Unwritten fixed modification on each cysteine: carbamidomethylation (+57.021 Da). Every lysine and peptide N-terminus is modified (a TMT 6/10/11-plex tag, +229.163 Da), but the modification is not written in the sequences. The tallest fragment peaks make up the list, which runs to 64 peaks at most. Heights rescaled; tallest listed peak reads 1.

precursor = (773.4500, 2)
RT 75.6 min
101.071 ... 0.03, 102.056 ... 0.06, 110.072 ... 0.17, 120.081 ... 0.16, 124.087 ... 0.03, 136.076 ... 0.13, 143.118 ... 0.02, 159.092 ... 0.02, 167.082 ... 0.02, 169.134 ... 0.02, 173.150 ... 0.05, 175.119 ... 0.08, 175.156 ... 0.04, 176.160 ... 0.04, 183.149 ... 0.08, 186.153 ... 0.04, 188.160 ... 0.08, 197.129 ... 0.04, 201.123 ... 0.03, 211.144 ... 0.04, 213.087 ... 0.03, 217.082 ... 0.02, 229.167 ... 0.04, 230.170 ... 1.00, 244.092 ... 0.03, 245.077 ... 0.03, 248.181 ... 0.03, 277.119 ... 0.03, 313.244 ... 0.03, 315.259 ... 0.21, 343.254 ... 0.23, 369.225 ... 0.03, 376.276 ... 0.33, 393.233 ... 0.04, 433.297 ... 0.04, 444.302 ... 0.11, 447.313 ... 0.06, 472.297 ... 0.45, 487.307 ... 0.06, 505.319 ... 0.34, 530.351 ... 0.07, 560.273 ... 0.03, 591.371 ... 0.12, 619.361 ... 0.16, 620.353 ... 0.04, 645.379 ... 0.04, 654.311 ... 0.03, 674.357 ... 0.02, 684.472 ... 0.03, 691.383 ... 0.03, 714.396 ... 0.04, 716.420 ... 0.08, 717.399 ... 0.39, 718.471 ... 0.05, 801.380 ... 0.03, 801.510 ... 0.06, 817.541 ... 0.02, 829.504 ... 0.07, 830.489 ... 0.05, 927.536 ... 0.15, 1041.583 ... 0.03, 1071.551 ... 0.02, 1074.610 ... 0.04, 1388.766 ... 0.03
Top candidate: IEFPLPDEK
Reliability: firm, 99%
Not ruled out: none found
Elemental formula: C67[13C]8H118N12[15N]2O20
Calculated monoisotopic mass: 1544.8856 Da
Mass error: -0.1 ppm
Share of listed intensity explained: 73%
Bond coverage: 7 of 8
Source protein: 26S proteasome regulatory subunit 4 (Psmc1, P62192)
Position in protein: 351-359
Residues the ladder does not order: P6-D7
Explained peaks:
102.056: imm. E
120.081: imm. F
183.149: int PL-CO
211.144: int PL
213.087: int PD
217.082: int DE-CO
230.170: tag ion
245.077: int DE
277.119: int EF
315.259: a1
343.254: b1
376.276: y1
444.302: a2
472.297: b2
487.307: y2-H2O
505.319: y2
591.371: a3
619.361: b3
716.420: b4
717.399: y4
801.510: a5
829.504: b5
830.489: y5
927.536: y6
1041.583: b7
1074.610: y7

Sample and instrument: The specimen is from Mus musculus. Experimental condition: material: skeletal muscle. The digestion used trypsin. Measurements were performed with Q Exactive HF as the instrument.